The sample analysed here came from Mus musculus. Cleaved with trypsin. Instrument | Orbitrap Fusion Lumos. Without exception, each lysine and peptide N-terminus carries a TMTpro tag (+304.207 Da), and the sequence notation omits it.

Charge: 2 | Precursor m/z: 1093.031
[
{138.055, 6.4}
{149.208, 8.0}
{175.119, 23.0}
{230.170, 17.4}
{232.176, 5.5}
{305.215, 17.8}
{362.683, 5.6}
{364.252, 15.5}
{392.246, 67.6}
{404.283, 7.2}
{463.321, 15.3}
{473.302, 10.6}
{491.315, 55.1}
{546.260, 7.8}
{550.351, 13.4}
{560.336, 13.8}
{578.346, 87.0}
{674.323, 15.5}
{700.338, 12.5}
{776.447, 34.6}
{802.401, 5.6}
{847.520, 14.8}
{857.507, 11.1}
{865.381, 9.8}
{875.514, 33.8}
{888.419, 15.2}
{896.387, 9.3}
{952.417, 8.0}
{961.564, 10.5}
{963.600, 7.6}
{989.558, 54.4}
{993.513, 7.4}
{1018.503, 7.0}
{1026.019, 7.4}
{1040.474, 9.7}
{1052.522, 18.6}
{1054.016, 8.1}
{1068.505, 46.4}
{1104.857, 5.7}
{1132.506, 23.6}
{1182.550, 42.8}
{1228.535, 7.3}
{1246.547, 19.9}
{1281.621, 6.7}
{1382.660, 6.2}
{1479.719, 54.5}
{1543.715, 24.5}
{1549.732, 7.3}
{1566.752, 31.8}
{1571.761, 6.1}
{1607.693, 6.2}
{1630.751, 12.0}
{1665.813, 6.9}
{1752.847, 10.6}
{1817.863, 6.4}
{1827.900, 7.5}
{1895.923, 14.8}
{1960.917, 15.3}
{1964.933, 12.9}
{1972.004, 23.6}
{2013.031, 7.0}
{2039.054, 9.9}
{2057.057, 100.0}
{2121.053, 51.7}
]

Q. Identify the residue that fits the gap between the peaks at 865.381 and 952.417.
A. Gap: 87.036 | Match: serine (S) | Residue mass: 87.032

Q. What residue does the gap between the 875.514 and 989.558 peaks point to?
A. Gap 114.044: asparagine (N), residue mass 114.043.

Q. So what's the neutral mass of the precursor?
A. By the relation M = (m/z − 1.00728) × 2, M is 2184.047 Da.

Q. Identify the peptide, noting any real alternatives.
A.
1. SVSPTVNPM(ox)STAM(ox)QNER	0.99

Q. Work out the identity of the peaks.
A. 175.12: y1, 305.22: cleaved tag, 364.25: a1, 392.25: b1, 463.32: a2, 473.30: b2-H2O, 491.32: b2, 546.26: y4, 550.35: a3, 560.34: b3-H2O, 578.35: b3, 700.34: y6-CH4SO, 776.45: b5, 847.52: a6, 857.51: b6-H2O, 865.38: y7, 875.51: b6, 888.42: y8-CH4SO, 952.42: y8, 961.56: a7, 989.56: b7, 1132.51: y10-CH4SO, 1246.55: y11-CH4SO, 1543.72: y14-CH4SO, 1630.75: y15-CH4SO

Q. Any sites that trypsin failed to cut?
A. Zero missed sites.

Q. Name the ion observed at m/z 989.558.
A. m/z 989.558 is b7: the first 7 residues (SVSPTVN), charge 1+.

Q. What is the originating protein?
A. Bone morphogenetic protein receptor type-2 (Bmpr2, O35607), residues 513 to 529.

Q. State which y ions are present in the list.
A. y1, y4, y7 and y8.